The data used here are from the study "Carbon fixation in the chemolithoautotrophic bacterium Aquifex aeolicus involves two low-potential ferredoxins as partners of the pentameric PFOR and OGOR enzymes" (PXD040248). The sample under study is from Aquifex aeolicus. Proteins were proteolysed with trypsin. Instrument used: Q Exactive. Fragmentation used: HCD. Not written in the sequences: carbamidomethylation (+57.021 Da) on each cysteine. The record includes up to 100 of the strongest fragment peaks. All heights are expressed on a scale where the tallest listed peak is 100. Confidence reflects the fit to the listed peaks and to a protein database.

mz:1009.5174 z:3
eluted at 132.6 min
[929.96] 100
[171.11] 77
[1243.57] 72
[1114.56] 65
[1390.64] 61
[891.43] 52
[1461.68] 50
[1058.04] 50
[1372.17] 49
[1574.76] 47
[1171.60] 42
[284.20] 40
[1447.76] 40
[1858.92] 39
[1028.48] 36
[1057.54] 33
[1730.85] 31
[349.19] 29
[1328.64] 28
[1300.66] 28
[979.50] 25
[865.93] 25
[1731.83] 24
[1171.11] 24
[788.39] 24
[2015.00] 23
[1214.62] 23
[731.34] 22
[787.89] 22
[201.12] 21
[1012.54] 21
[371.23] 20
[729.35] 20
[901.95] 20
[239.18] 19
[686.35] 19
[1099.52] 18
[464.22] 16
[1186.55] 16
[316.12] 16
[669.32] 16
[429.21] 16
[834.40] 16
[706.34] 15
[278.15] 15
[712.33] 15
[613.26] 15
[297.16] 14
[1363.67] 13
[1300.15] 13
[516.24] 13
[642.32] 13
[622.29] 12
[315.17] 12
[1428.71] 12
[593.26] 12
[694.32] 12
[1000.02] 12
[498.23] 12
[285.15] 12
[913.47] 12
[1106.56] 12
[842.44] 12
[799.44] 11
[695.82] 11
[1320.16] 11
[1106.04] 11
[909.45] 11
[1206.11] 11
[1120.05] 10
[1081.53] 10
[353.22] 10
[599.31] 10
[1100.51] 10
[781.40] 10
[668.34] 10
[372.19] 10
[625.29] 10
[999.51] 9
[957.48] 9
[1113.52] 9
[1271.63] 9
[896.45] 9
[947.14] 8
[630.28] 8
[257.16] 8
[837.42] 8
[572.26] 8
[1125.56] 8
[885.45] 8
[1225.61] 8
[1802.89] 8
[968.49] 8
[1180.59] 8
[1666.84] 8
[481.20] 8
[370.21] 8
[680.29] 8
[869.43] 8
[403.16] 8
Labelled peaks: y2 +MK = 278.15, y3 +A = 349.19, y4 +D = 464.22, y5 +E = 593.26, y6 +L = 706.34, y8 +GA = 834.40, y9 +G = 891.43, y10 +H = 1028.48, y11 +A = 1099.52, y12 +S = 1186.55, y13 +G = 1243.57, y13^2 = 622.29, y14 +F = 1390.64, y14^2 = 695.82, y15 +A = 1461.68, y15^2 = 731.34, y16 +L = 1574.76, y16^2 = 787.89, y17^2 +V = 837.42, y18 +G = 1730.85, y18^2 = 865.93, y20 +GA = 1858.92, y20^2 = 929.96, y21^2 +V = 979.50, y22 +G = 2015.00, y23^2 +V = 1057.54, y24^2 +N = 1114.56, y25^2 +L = 1171.11, y26^2 +S = 1214.62, y27^2 +N = 1271.63, y28^2 +G = 1300.15, y29^2 +G = 1328.64, y30^2 +S = 1372.17, y31^2 +I = 1428.71, b2 +AV = 171.11, b3 +I = 284.20, b4 +S = 371.23, b7 +GGN = 599.31, b8 +S = 686.35, b10 +LN = 913.47, b11 +V = 1012.54, y24-NH3^2 = 1106.04, y26-NH3^2 = 1206.11, y29-NH3^2 = 1320.16, y30-NH3^2 = 1363.67, b4-H2O = 353.22, b8-H2O = 668.34, b8-NH3 = 669.32, b10-NH3 = 896.45, internal IS = 201.12, internal GVGA = 285.15, internal NSL-H2O = 297.16, internal NSL = 315.17, internal SGGN = 316.12, internal NVGV = 370.21, internal GNSL = 372.19, internal NSLN = 429.21, y16^2 13C = 788.39, y23^2 13C = 1058.04
Interpretation: AVISGGNSLNVGVGAGVLAFGSAHGGALEDAMK (confident)
Chemical formula: C130H212N38O43S
Error: +0.4 ppm
Matched intensity: 74%
Organism: Aquifex aeolicus
Observed mass: 3025.530 Da